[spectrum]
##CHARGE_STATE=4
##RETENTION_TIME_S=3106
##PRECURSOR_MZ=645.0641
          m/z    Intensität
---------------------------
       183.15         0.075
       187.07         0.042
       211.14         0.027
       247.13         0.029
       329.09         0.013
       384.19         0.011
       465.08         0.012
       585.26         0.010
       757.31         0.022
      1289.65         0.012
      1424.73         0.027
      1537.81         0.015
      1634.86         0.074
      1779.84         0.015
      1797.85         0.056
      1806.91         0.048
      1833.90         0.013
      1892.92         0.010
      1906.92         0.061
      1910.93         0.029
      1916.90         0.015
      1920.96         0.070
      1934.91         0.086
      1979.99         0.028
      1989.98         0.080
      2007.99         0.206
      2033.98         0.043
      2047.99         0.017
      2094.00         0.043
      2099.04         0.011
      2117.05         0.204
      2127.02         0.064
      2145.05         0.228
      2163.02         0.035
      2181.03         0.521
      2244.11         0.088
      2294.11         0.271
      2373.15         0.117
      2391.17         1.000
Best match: GEPLSYTRFSLARQVDGDNSHVE
Estimated confidence: high
Alternatives: none
Chemical formula: C110H169N33O39
Theoretical neutral mass: 2576.2255 Da
Share of listed intensity explained: 59%
Backbone bonds with an ion: 8 of 22
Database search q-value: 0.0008
Protein: Transferrin receptor protein 1 (TFRC, P02786)
Position in protein: 15-37
Precursor neutral mass: 2576.227 Da
Residues whose order the peaks leave open: G1-E2, Y6-D16, G17-D18, N19-S20, V22-E23
Fragment assignments: internal PL-CO at 183.15, b2 at 187.07, internal PL at 211.14, y2 at 247.13, y3 at 384.19, y5 at 585.26, y7 at 757.31, y18 at 2094.00, y19-H2O at 2163.02, y19 at 2181.03, y20 at 2294.11, y21-H2O at 2373.15, y21 at 2391.17

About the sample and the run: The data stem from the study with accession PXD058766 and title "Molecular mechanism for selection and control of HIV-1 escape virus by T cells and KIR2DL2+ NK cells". The study's record names Homo sapiens and Human immunodeficiency virus 1. The sample: strain: CD4.221-C*12:02; material: B lymphoblastoid cells; treatment: HIV-1 NL4-3 PolV472A infection; genotype: virus Pol V472A mutant; time: 3 days post infection; extract: HLA class I peptides (W6/32 immunoprecipitation); fraction: odd fraction pool. Peptides analyzed as is, no protease digest. Run on Q Exactive HF.